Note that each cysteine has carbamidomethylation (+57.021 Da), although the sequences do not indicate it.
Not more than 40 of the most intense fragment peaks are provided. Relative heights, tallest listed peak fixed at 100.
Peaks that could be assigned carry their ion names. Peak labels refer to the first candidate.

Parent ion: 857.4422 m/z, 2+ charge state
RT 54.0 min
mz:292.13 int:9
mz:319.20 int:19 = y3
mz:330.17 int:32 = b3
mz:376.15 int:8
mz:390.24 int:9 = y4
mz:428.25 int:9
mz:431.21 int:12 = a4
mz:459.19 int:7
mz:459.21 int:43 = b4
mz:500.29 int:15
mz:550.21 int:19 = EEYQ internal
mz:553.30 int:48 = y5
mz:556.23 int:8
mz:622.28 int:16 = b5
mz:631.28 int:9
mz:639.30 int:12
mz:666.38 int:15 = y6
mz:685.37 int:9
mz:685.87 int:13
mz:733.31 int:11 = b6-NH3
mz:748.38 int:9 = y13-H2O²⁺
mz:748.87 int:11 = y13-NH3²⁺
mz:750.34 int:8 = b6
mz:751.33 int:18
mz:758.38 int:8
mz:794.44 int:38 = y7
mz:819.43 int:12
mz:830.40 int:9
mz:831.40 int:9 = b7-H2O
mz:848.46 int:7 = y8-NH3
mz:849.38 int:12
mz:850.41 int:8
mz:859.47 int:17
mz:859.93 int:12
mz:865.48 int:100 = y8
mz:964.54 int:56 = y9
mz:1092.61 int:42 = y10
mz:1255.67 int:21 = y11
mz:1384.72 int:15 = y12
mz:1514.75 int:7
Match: TVEEYQVAQLYATAK
Estimated confidence: confident, 99%
Calculated mass: 1712.8621 Da
Mass error: +4.5 ppm
Matched intensity: 73%
Backbone bonds with an ion: 10 of 14
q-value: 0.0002
Termini: one end was not made by the enzyme
Stretches of unproven order: T1-E3, T13-K15

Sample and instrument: Taxon: Adineta vaga. Experimental condition: material: whole animal soluble protein extract. Proteins were digested with trypsin. MS used: timsTOF Pro.